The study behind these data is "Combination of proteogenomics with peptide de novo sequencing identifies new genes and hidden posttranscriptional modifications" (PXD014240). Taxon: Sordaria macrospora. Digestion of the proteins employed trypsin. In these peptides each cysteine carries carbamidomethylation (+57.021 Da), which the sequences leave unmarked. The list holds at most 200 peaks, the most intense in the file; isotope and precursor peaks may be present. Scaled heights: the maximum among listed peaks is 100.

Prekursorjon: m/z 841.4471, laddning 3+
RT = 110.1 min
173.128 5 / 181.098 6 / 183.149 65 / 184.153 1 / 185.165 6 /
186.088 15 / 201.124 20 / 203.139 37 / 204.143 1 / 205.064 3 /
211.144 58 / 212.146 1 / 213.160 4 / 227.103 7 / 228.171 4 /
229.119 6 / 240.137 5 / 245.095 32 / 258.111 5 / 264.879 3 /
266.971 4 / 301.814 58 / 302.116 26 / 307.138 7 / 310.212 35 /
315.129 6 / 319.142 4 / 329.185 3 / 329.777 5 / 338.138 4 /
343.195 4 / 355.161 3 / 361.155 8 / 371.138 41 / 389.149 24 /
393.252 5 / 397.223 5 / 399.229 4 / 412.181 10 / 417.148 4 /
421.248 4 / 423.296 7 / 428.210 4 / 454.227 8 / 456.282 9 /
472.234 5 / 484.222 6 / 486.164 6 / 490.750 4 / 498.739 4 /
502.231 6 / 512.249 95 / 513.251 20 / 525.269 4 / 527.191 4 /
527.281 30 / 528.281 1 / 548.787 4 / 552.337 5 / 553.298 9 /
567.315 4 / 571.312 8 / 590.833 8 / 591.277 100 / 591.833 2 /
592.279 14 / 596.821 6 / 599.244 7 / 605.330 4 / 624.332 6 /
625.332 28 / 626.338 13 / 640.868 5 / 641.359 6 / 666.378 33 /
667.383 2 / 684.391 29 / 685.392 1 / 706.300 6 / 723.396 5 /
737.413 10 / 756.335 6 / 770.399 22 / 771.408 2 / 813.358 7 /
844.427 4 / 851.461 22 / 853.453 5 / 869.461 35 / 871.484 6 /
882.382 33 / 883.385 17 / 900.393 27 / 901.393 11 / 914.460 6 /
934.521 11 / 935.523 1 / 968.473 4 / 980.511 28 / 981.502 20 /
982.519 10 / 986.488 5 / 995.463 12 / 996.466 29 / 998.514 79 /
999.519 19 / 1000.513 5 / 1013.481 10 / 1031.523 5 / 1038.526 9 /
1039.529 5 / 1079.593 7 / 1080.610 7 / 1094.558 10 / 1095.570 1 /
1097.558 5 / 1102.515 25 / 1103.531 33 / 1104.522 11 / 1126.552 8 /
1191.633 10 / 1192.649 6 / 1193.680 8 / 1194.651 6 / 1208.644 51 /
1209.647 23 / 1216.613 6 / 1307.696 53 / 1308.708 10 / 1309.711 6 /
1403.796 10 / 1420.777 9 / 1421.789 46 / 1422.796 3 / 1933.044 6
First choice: EVKDVLGQEPIVLPLWDPM[+15.9949]GSLA - 99%
Modifications: oxidation on M19
Molecular formula: C115H184N26O35S
Theoretical neutral mass: 2521.3138 Da
Share of listed intensity explained: 52%
Bond coverage: 12 of 22
Species: Sordaria macrospora
Precursor neutral mass: 2521.319 Da
Identified fragments: 201.124 (a2) | 203.139 (y2) | 204.143 (y2 13C) | 229.119 (b2) | 302.116 (int(PM[+15.9949]G)) | 310.212 (int(PIV)) | 315.129 (int(GQE)) | 329.185 (y4-H2O) | 343.195 (int(VKD)) | 355.161 (int(QEP)) | 389.149 (int(PM[+15.9949]GS)) | 397.223 (int(PLW)) | 412.181 (int(GQEP)) | 423.296 (int(PIVL)) | 428.210 (int(LGQE)) | 454.227 (b4-H2O) | 472.234 (b4) | 490.750 (b9-H2O++) | 502.231 (int(PM[+15.9949]GSL)) | 512.249 (int(PLWD)) | 513.251 (int(PLWD) 13C) | 527.281 (y6-CH4SO) | 528.281 (y6-CH4SO 13C) | 553.298 (b5-H2O) | 571.312 (b5) | 591.277 (y6) | 592.279 (y6 13C) | 666.378 (b6-H2O) | 667.383 (b6-H2O 13C) | 684.391 (b6) | 685.392 (b6 13C) | 706.300 (y7) | 723.396 (b7-H2O) | 756.335 (int(PLWDPM[+15.9949])) | 851.461 (b8-H2O) | 869.461 (b8) | 980.511 (b9-H2O) | 981.502 (b9-NH3) | 998.514 (b9) | 999.519 (b9 13C) | 1102.515 (y10) | 1191.633 (b11-NH3) | 1208.644 (b11) | 1209.647 (b11 13C) | 1307.696 (b12) | 1308.708 (b12 13C) | 1309.711 (b12 13C2) | 1403.796 (b13-NH3) | 1420.777 (b13)